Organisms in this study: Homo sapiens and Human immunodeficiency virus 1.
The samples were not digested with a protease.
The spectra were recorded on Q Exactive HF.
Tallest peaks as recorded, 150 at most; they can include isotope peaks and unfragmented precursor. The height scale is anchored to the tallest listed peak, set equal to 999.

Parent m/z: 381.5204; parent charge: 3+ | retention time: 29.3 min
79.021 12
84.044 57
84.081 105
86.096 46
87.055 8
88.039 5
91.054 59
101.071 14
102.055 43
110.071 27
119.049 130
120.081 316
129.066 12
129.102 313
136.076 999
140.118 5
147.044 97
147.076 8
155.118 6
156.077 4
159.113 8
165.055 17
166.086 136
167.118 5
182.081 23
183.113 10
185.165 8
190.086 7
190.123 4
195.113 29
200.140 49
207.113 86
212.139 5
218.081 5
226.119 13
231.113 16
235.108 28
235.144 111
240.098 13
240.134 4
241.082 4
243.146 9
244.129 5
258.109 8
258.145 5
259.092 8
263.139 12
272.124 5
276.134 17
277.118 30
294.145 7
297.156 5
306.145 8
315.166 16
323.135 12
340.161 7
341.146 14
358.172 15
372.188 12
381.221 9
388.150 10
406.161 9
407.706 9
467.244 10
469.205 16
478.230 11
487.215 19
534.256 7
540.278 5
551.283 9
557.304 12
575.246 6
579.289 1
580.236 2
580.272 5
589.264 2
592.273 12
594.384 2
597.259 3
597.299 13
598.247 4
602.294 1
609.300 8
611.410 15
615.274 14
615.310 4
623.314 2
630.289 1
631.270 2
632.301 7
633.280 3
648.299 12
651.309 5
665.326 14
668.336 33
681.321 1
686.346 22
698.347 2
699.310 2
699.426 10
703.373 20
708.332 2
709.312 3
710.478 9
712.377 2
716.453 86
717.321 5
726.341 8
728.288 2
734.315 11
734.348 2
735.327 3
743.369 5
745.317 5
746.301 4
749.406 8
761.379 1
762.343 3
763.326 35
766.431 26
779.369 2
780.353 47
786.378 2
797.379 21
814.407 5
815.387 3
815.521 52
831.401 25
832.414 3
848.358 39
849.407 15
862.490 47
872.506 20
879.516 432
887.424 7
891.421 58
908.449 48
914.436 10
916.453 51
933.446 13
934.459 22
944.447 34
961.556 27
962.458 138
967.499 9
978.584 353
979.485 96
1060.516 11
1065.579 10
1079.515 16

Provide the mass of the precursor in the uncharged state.
1141.539 Da, from (m/z − 1.00728) × 3.

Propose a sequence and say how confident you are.
YAKDNKEQF
Posterior probability: 99%
Alternative assignments: none in contention

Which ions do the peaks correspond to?
84.044 -> E-H2O immonium; 84.081 -> K-NH3 immonium; 87.055 -> N immonium; 88.039 -> D immonium; 101.071 -> Q immonium; 102.055 -> E immonium; 120.081 -> F immonium; 136.076 -> Y immonium; 166.086 -> y1+; 200.140 -> int(AK); 207.113 -> a2+; 235.108 -> b2+; 240.098 -> int(EQ-H2O); 240.134 -> int(KE-H2O); 243.146 -> int(NK); 244.129 -> int(KD); 258.109 -> int(EQ); 258.145 -> int(KE); 276.134 -> y2-H2O+; 277.118 -> y2-NH3+; 294.145 -> y2+; 315.166 -> int(AKD); 358.172 -> int(KDN); 372.188 -> int(NKE); 406.161 -> y3-NH3+; 478.230 -> b4+; 487.215 -> int(DNKE); 534.256 -> y4-NH3+; 551.283 -> y4+; 575.246 -> b5-NH3+; 592.273 -> b5+; 648.299 -> y5-NH3+; 665.326 -> y5+; 762.343 -> y6-H2O+; 763.326 -> y6-NH3+; 780.353 -> y6+; 831.401 -> b7-H2O+; 849.407 -> b7+; 891.421 -> y7-NH3+; 908.449 -> y7+; 962.458 -> y8-NH3+; 979.485 -> y8+

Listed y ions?
y1, y2, y4, y5, y6, y7 and y8.

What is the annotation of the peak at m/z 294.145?
m/z 294.145 is y2+: the last 2 residues (QF), charge 1+.

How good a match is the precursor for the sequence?
Using the theoretical m/z of 381.5207, one obtains an error of -0.9 ppm.